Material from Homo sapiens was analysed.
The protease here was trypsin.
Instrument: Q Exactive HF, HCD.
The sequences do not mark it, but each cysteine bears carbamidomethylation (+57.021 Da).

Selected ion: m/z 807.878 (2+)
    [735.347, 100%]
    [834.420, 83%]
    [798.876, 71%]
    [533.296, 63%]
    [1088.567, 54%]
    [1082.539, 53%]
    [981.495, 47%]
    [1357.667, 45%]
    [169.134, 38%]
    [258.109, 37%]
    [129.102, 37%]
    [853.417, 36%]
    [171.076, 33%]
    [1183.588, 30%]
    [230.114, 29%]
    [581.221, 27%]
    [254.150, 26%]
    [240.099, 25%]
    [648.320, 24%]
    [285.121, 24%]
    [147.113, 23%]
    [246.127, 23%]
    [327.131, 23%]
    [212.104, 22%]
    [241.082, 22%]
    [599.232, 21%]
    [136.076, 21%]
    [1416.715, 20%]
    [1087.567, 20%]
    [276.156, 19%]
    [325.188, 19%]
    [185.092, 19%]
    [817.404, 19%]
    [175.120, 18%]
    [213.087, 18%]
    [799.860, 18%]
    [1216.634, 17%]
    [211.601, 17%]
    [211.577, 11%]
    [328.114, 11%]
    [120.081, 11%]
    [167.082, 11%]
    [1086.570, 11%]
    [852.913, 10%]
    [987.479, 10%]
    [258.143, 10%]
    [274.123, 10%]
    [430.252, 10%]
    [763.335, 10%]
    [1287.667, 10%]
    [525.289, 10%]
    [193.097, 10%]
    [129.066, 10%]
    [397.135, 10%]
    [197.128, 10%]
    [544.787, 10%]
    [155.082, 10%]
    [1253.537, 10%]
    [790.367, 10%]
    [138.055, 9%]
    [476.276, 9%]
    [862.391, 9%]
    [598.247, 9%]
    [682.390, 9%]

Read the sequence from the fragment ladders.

The precursor appears at m/z 807.878 with charge 2+; its neutral mass is 1613.741 Da.

Stepping through the y ions from the C-terminus, beginning from water plus a proton (19.018):
y1 147.113: +128.095 = K
y2 276.156: +129.043 = E
y4 476.276: +200.120 = a gap consistent with L/I + S, or T + V
y5 533.296: +57.020 = G
y6 648.320: +115.024 = D
y7 735.347: +87.027 = S
y8 834.420: +99.073 = V
y9 981.495: +147.075 = F
y10 1082.539: +101.044 = T
y11 1183.588: +101.049 = T
Last y ion to whole peptide (MH+): 431.16 = a gap that this step does not resolve

These singly charged ions give only part of the sequence: [gap 431.16]TTFVSDG[gap 200.120]EK.

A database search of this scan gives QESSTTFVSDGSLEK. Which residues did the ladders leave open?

QESS accounts for the 431.16 gap (calc. 431.165).
SL accounts for the 200.120 gap (calc. 200.116).
Its calculated mass is 1613.742 Da, and the precursor gives 1613.741.

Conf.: very high
Marked peaks:
m/z 120.081: imm F
m/z 129.102: y1-H2O+
m/z 147.113: y1+
m/z 230.114: a2+
m/z 240.099: b2-H2O+
m/z 241.082: b2-NH3+
m/z 258.109: b2+
m/z 258.143: y2-H2O+
m/z 276.156: y2+
m/z 327.131: b3-H2O+
m/z 328.114: b3-NH3+
m/z 476.276: y4+
m/z 533.296: y5+
m/z 648.320: y6+
m/z 735.347: y7+
m/z 763.335: b7-H2O+
m/z 798.876: precursor-H2O++
m/z 817.404: y8-NH3+
m/z 834.420: y8+
m/z 862.391: b8-H2O+
m/z 981.495: y9+
m/z 1082.539: y10+
m/z 1183.588: y11+